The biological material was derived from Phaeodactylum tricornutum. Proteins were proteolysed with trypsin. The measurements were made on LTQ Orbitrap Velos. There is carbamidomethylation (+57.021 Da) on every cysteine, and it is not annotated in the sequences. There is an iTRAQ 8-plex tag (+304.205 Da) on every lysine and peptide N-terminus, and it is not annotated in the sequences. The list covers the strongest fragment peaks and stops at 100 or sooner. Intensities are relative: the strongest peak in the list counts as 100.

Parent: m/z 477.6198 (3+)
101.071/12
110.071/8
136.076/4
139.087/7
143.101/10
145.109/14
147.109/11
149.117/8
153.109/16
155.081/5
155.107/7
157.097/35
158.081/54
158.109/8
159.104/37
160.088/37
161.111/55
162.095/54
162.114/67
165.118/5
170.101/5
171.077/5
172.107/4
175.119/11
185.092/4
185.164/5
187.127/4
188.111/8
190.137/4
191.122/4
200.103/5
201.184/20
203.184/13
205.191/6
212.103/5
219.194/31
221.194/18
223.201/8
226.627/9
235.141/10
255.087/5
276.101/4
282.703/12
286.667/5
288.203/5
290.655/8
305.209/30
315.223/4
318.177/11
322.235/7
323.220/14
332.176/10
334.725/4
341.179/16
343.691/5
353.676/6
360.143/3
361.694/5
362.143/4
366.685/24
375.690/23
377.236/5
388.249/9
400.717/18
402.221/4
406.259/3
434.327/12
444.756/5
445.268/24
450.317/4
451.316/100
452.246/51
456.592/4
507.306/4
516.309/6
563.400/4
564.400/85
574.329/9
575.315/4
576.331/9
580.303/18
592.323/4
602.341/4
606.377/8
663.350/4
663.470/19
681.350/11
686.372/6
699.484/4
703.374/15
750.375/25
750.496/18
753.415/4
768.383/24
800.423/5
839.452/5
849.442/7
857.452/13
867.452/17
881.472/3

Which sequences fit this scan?
M(ox)QTSVIK (prob. 99%)

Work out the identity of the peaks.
{"451.316": "y1", "564.400": "y2", "282.703": "y2++", "663.470": "y3", "750.496": "y4", "452.246": "b1", "580.303": "b2", "681.350": "b3", "768.383": "b4", "867.452": "b5", "516.309": "b2-CH4SO", "750.375": "b4-H2O", "849.442": "b5-H2O", "839.452": "a5", "101.071": "Q immonium", "305.209": "intact tag"}